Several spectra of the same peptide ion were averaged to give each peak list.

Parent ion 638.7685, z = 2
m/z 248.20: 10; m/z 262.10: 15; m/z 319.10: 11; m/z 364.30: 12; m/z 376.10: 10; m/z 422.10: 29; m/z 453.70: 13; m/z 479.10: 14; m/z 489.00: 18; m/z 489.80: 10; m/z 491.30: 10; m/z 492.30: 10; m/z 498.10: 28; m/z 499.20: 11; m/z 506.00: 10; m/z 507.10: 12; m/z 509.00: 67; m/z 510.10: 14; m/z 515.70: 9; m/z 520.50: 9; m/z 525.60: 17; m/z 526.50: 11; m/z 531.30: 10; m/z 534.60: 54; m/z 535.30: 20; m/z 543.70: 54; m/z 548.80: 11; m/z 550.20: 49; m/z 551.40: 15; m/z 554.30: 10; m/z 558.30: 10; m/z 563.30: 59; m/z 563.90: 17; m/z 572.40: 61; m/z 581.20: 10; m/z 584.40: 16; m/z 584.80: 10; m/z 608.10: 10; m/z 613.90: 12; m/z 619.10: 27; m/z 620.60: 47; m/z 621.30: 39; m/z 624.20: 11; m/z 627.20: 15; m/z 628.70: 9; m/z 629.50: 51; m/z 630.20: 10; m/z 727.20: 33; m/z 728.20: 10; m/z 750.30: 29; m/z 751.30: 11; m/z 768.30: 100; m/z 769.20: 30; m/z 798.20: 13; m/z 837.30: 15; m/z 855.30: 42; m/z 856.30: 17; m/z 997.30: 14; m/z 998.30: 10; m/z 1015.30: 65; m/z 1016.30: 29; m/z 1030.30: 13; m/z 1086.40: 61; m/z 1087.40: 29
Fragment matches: 262.10 (y3); 364.30 (b3); 422.10 (y4); 479.10 (b4); 509.00 (y5); 510.10 (y5 iso1); 543.70 (b10++); 550.20 (b5); 572.40 (b11++); 629.50 (p-H2O++); 727.20 (y7); 728.20 (y7 iso1); 750.30 (b7-H2O); 751.30 (b7-H2O iso1); 768.30 (b7); 769.20 (b7 iso1); 798.20 (y8); 837.30 (b8-H2O); 855.30 (b8); 856.30 (b8 iso1); 997.30 (b9-H2O); 998.30 (b9-H2O iso1); 1015.30 (b9); 1016.30 (b9 iso1); 1086.40 (b10); 1087.40 (b10 iso1)
Best match: IHLDASMSC(cam)AGD, probability 99%
Calculated mass: 1275.5224 Da
Matched intensity: 58%

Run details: Species sampled: Escherichia coli. Ions fragmented via CID. Fragments were measured at unit resolution, so match them within 0.5 m/z.